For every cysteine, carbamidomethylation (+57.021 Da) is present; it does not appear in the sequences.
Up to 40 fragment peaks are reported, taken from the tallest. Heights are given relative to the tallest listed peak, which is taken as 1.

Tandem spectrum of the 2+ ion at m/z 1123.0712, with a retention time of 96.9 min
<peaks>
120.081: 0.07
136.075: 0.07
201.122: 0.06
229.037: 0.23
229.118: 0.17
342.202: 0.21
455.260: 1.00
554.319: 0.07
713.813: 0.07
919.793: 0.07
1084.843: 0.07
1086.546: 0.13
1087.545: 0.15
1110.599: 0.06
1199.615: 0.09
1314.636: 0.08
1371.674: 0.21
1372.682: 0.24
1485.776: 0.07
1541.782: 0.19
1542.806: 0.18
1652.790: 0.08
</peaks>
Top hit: DLLYAQGLGDITDTNTVPGGPK (0.90)
Modified residues: none | Elemental formula: C98H157N25O35 | Precursor mass error: +0.2 ppm | Share of listed intensity explained: 77% | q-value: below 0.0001 | From protein: Isoform 2 of Kinesin-like protein KIF1A (KIF1A, Q12756-2) | Protein positions: 381-402 | Order not shown by the fragments: D1-L2, Y4-Q6, G7-L8, T12-T16, P18-K22
Assigned peaks: {"y5": 455.26, "y6": 554.32, "y11": 1086.55, "y12": 1199.62, "y13": 1314.64, "y14": 1371.67, "y16": 1541.78, "b2": 229.12, "b3": 342.20, "y17-NH3": 1652.79, "a2": 201.12, "immonium Y": 136.08, "y11 M+1": 1087.55, "y14 M+1": 1372.68}

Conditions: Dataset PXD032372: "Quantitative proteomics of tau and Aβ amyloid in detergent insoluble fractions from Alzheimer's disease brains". Sample origin: Homo sapiens. The sample: material: frontal cortex; clinical group: Alzheimer's disease. Digestion was done with trypsin. Mass spectrometer: Orbitrap Eclipse. Fragmentation method: HCD.